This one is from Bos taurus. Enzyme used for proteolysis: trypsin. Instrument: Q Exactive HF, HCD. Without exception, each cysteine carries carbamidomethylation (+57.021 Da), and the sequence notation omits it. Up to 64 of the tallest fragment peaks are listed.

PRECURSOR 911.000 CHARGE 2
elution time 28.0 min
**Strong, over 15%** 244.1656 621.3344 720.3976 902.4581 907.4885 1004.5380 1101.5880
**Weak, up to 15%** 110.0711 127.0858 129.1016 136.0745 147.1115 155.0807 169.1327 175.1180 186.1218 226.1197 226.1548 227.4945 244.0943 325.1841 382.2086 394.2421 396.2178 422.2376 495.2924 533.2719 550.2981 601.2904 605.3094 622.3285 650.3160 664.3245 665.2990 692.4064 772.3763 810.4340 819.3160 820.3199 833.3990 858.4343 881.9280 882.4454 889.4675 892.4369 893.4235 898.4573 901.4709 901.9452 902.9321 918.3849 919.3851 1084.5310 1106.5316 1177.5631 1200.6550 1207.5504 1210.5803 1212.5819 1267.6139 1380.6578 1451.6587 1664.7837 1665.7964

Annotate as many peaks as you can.
ion	m/z
y1 +K	147.1115
y2 +P	244.1656
y8	810.4340
y9 +P	907.4885
y10 +P	1004.5380
y11 +P	1101.5880
y12 +V	1200.6550
b3 +PAG	226.1197
b5 +PV	422.2376
b6 +Q	550.2981
b7 +A	621.3344
b8 +V	720.3976
y1-H2O	129.1016
y2-H2O	226.1548
y9-H2O	889.4675
b6-NH3	533.2719
a5	394.2421
a8	692.4064
internal GP-CO	127.0858
internal GP	155.0807
internal PVQ	325.1841
internal GPVQ	382.2086
internal PVQAV	495.2924

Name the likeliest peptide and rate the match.
1. PAGPVQAVPPPPPAATEPK	high

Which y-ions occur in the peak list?
y1, y2, y8, y9, y10, y11 and y12.